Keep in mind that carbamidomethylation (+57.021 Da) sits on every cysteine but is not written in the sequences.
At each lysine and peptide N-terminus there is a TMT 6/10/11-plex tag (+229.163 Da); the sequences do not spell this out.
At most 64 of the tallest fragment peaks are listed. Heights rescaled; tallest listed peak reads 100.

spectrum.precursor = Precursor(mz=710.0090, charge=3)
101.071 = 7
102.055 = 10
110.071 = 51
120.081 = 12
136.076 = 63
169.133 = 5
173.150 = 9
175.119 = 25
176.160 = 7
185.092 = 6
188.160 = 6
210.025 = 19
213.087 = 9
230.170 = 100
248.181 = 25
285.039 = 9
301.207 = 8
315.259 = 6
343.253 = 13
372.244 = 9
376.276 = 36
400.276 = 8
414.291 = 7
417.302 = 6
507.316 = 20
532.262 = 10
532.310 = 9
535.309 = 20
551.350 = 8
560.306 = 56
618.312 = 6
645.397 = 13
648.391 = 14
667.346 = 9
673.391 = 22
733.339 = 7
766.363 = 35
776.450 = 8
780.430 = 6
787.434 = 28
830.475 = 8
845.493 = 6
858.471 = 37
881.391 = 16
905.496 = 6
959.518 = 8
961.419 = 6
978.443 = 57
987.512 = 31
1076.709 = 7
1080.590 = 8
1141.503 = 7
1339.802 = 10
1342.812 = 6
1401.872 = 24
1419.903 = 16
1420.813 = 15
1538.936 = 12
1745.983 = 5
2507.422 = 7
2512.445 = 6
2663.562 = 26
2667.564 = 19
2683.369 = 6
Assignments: {"175.119": "y(1) +R", "532.262": "y(4) +GHY", "766.363": "y(6) +SF", "881.391": "y(7) +D", "978.443": "y(8) +P", "1141.503": "y(9) +Y", "343.253": "b(1) +L", "400.276": "b(2) +G", "560.306": "b(3) +C", "673.391": "b(4) +I", "787.434": "b(5) +N", "858.471": "b(6) +A", "987.512": "b(7) +E", "961.419": "y(8)-NH3", "315.259": "a(1)", "532.310": "a(3)", "645.397": "a(4)", "830.475": "a(6)", "959.518": "a(7)", "185.092": "internal PD-CO", "213.087": "internal PD", "102.055": "imm. E", "110.071": "imm. H", "120.081": "imm. F", "136.076": "imm. Y", "230.170": "intact tag"}
Proposed peptides:
- LGCINAEYPDSFGHYR - very high
Modifications: only the fixed ones | Molecular formula: C92[13C]4H139N24[15N]O28S | Cleavages seen: 12 of 15 | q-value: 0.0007 | From protein: Alpha-1,6-mannosyl-glycoprotein 2-beta-N-acetylglucosaminyltransferase (MGAT2, Q10469) | Protein positions: 208-223 | Observed mass: 2127.005 Da | Residues whose order the peaks leave open: S11-F12, G13-Y15

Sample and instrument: Material from Homo sapiens was analysed. Conditions of this sample: material: esophageal biopsy; multiplexed: Barrett's esophagus, paired adjacent normal and non-Barrett's control biopsies. Protein digestion was performed with trypsin. The mass spectrometer was Q Exactive HF-X. Fragment peaks have been charge-reduced to 1+ wherever their charge could be determined.